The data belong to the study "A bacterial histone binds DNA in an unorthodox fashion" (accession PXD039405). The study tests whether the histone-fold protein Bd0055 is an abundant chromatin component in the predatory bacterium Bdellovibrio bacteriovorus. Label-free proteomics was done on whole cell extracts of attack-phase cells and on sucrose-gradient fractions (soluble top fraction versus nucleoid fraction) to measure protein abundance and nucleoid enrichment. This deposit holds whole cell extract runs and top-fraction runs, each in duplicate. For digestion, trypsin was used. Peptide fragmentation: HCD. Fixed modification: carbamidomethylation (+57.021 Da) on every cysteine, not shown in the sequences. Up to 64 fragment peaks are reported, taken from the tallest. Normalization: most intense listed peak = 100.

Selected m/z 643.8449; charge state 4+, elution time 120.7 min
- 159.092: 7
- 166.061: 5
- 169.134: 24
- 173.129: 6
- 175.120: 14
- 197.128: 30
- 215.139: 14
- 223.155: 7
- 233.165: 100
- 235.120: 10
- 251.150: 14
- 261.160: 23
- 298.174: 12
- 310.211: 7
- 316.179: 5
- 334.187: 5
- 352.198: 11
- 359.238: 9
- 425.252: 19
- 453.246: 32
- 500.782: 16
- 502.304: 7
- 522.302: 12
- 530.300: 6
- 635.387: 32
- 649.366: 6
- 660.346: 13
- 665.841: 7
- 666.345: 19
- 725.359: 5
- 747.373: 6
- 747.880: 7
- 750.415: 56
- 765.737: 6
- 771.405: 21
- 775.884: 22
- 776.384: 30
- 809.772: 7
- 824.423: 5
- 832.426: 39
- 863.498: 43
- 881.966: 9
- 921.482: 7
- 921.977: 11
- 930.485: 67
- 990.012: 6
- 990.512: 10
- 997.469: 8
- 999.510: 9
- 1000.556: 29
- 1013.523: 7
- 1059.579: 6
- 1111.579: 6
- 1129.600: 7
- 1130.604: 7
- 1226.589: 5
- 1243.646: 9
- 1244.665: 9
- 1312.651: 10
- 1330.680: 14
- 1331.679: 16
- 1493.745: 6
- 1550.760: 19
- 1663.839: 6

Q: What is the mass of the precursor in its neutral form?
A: Computed: 2571.350 Da. Method: (m/z − 1.00728) × 4.

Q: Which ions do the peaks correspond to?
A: 175.120 = y(1) +R, 359.238 = y(3) +LA, 522.302 = y(4) +Y, 635.387 = y(5) +L, 750.415 = y(6) +D, 863.498 = y(7) +I, 1000.556 = y(8) +H, 500.782 = y(8)++, 334.187 = y(8)+++, 1129.600 = y(9) +E, 1243.646 = y(10) +N, 1330.680 = y(11) +S, 665.841 = y(11)++, 1493.745 = y(12) +Y, 747.373 = y(12)++, 1550.760 = y(13) +G, 775.884 = y(13)++, 1663.839 = y(14) +I, 832.426 = y(14)++, 881.966 = y(15)++ +V, 930.485 = y(16)++ +P, 666.345 = y(17)+++ +H, 771.405 = y(20)+++ +TTI, 261.160 = b(2) +FL, 921.482 = y(16)-H2O++, 921.977 = y(16)-NH3++, 990.012 = y(17)-H2O++, 233.165 = a(2), 169.134 = PV-CO internal, 197.128 = PV internal, 215.139 = LT internal, 223.155 = IH-CO internal, 235.120 = HP internal, 251.150 = IH internal, 310.211 = PVI internal, 352.198 = TIH internal, 453.246 = TTIH internal, 530.300 = PVIGY internal, 747.880 = y(12)++ isotope, 776.384 = y(13)++ isotope, 990.512 = y(17)-H2O++ isotope, 1130.604 = y(9) isotope, 1331.679 = y(11) isotope

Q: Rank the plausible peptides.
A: FLTTIHPVIGYSNEHIDLYLAR - 99%